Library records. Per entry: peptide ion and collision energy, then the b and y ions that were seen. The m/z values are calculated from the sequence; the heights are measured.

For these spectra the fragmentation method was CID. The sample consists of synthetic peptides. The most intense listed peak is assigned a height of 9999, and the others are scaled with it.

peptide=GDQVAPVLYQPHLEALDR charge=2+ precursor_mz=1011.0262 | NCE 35
400.18 | 294 "b4"; 403.23 | 441 "y3"; 471.22 | 1323 "b5"; 474.27 | 735 "y4"
539.79 | 441 "y9++"; 568.27 | 1030 "b6"; 603.31 | 1765 "y5"; 621.32 | 1177 "y10++"
653.33 | 588 "b12++"; 667.34 | 1030 "b7"; 677.86 | 588 "y11++"; 709.88 | 588 "b13++"
716.39 | 1030 "y6"; 727.39 | 441 "y12++"; 774.40 | 441 "b14++"; 775.92 | 7646 "y13++"
780.43 | 2059 "b8"; 811.44 | 5292 "y14++"; 853.45 | 1471 "y7"; 860.97 | 1617 "y15++"
866.46 | 735 "b16++"; 923.97 | 1030 "b17++"; 925.00 | 2206 "y16++"; 943.49 | 2500 "b9"
950.51 | 9413 "y8"; 982.52 | 4707 "y17++"; 1071.55 | 1765 "b10"; 1078.56 | 2500 "y9"
1168.60 | 441 "b11"; 1241.63 | 6762 "y10"; 1305.66 | 588 "b12"; 1354.71 | 2942 "y11"
1418.74 | 1323 "b13"; 1453.78 | 588 "y12"; 1547.79 | 882 "b14"; 1550.83 | 9999 "y13"
1618.82 | 294 "b15"; 1621.87 | 2059 "y14"; 1731.91 | 294 "b16"; 1846.93 | 882 "b17"

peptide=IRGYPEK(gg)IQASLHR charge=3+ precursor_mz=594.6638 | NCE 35
245.64 | 741 "b4++"; 270.19 | 741 "b2"; 312.18 | 2222 "y2"; 327.21 | 7775 "b3"
356.20 | 2222 "y6++"; 412.74 | 1482 "y7++"; 425.26 | 2222 "y3"; 479.76 | 4443 "b7++"
490.28 | 7404 "b4"; 512.29 | 4073 "y4"; 533.81 | 2222 "y8++"; 536.30 | 3702 "b8++"
583.33 | 9999 "y5"; 587.33 | 741 "b5"; 635.85 | 741 "b10++"; 646.86 | 2963 "y10++"
711.39 | 9628 "y6"; 716.37 | 3702 "b6"; 728.39 | 741 "y11++"; 735.91 | 741 "b12++"
756.90 | 1482 "y12++"; 804.44 | 3702 "b13++"; 824.47 | 3334 "y7"; 834.95 | 5185 "y13++"
958.51 | 1851 "b7"; 1071.59 | 741 "b8"

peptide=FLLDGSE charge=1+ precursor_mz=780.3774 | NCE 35
235.09 | 200 "y2"; 261.16 | 1600 "b2"; 292.11 | 700 "y3"; 374.24 | 900 "b3"
407.14 | 3100 "y4"; 489.27 | 6498 "b4"; 520.22 | 9999 "y5"; 546.29 | 2099 "b5"
633.32 | 7997 "b6"

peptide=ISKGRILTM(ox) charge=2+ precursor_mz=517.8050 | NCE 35
166.05 | 3000 "y1"; 201.12 | 3000 "b2"; 267.10 | 2125 "y2"; 329.22 | 375 "b3"
380.18 | 250 "y3"; 384.76 | 875 "b7++"; 386.24 | 1625 "b4"; 417.75 | 9999 "y7++"
435.28 | 2500 "b8++"; 461.26 | 9247 "y8++"; 493.27 | 750 "y4"; 542.34 | 375 "b5"
649.37 | 375 "y5"; 655.42 | 1000 "b6"; 706.39 | 4875 "y6"; 768.51 | 3874 "b7"
834.49 | 3501 "y7"; 869.56 | 2375 "b8"; 921.52 | 875 "y8"

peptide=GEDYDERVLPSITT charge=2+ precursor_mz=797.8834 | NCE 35
482.70 | 300 "b8++"; 518.28 | 5000 "y5"; 580.19 | 200 "b5"; 631.37 | 900 "y6"
687.83 | 2199 "b12++"; 709.23 | 300 "b6"; 730.43 | 200 "y7"; 738.35 | 3798 "b13++"
769.37 | 700 "y13++"; 865.33 | 200 "b7"; 964.40 | 700 "b8"; 1015.58 | 100 "y9"
1077.48 | 9999 "b9"; 1174.54 | 100 "b10"; 1261.57 | 200 "b11"; 1374.65 | 900 "b12"

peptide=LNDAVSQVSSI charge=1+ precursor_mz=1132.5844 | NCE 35
405.23 | 100 "y4"; 513.27 | 600 "b5"; 533.29 | 400 "y5"; 600.30 | 1100 "b6"
620.33 | 3601 "y6"; 719.39 | 400 "y7"; 728.36 | 2700 "b7"; 827.43 | 9999 "b8"
905.46 | 400 "y9"; 914.46 | 3798 "b9"; 1001.49 | 6298 "b10"; 1019.50 | 200 "y10"

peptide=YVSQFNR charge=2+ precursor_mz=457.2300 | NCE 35
263.14 | 3200 "b2"; 289.16 | 300 "y2"; 326.16 | 300 "y5++"; 350.17 | 300 "b3"
436.23 | 900 "y3"; 478.23 | 200 "b4"; 564.29 | 500 "y4"; 625.30 | 100 "b5"
651.32 | 9999 "y5"; 750.39 | 200 "y6"

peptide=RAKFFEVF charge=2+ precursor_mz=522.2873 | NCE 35
166.09 | 600 "y1"; 228.15 | 200 "b2"; 265.15 | 700 "y2"; 325.69 | 200 "b5++"
356.24 | 600 "b3"; 390.21 | 500 "b6++"; 394.20 | 100 "y3"; 408.72 | 200 "y6++"
439.75 | 9999 "b7++"; 444.24 | 200 "y7++"; 503.31 | 500 "b4"; 650.38 | 600 "b5"
779.42 | 1500 "b6"; 878.49 | 700 "b7"